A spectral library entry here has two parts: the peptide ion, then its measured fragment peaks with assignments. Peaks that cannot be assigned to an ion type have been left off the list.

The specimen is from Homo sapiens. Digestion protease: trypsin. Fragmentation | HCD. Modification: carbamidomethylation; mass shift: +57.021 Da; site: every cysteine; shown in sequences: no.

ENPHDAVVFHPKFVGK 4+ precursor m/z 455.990
110.071 67 immonium H
120.081 20 immonium F
129.102 25 y1-H2O
130.086 7 y1-NH3
147.112 8 y1
171.148 20 int(VV-CO)
186.123 8 y2-H2O
199.143 5 int(VV)
204.133 18 y2
207.123 5 int(PH-CO)
226.081 23 b2-H2O
226.154 15 int(PK)
235.118 33 int(PH)
253.092 8 int(HD)
257.139 13 int(FH-CO)
285.133 46 int(FH)
288.113 6 b5-H2O(2+)
303.201 12 y3
338.212 10 y6(2+)
350.143 12 int(PHD)
373.222 11 int(PKF)
384.202 23 int(VFH)
406.741 24 y7(2+)
421.180 6 int(PHDA)
450.269 22 y4
472.290 17 int(PKFV)
480.276 12 y8(2+)
494.271 10 y13(3+)
529.311 8 int(PKFVG)
529.809 15 y9(2+)
575.219 51 b5-H2O
578.363 9 y5
646.255 58 b6-H2O
672.376 5 y12(2+)
672.877 5 y12(2+) isotope
675.416 100 y6
745.323 11 b7-H2O
812.474 8 y7
Conf.: firm, 99%

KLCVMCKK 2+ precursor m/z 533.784
84.081 80 immonium K-NH3
86.097 13 immonium L/I
101.107 9 a1
129.102 100 y1-H2O
130.086 14 y1-NH3
133.043 3 immonium C(cam)
147.113 23 y1
224.175 3 b2-H2O
242.186 5 b2
275.127 3 y4-NH3(2+)
275.208 4 y2
373.189 4 int(LCV)
391.147 4 int(CVM)
435.239 4 y3
524.769 4 precursor-H2O(2+)
525.269 13 precursor-NH3(2+)
525.771 13 precursor-NH3(2+) isotope
551.175 3 int(CVMC)
566.278 11 y4
632.323 5 b5
665.342 11 y5
792.362 3 b6
825.379 33 y6
920.439 5 b7
938.451 12 y7
Conf.: firm, 99%

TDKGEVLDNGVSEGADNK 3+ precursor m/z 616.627
129.102 17 y1-H2O
147.113 5 y1
172.073 7 int(NG)
189.087 6 a2
201.123 8 int(EV-CO)
217.082 7 b2
229.119 2 int(EV)
230.077 5 int(DN)
244.129 5 y2-NH3
261.156 19 y2
274.103 2 int(SEG)
287.099 2 int(DNG)
376.183 7 y3
414.235 2 int(KGEV)
447.221 5 y4
486.735 4 b9(2+)
487.219 2 y5-NH3
504.241 32 y5
515.246 10 b10(2+)
531.240 9 b5
630.311 20 b6
633.286 11 y6
702.308 5 y7-H2O
703.296 4 y7-NH3
720.317 100 y7
725.384 4 b7-H2O
743.399 9 b7
819.388 9 y8
858.417 18 b8
876.407 14 y9
972.456 2 b9
990.459 5 y10
1011.480 8 b10-H2O
1012.462 9 b10-NH3
1029.485 25 b10
1088.454 2 y11-NH3
1105.482 4 y11
Conf.: firm, 99%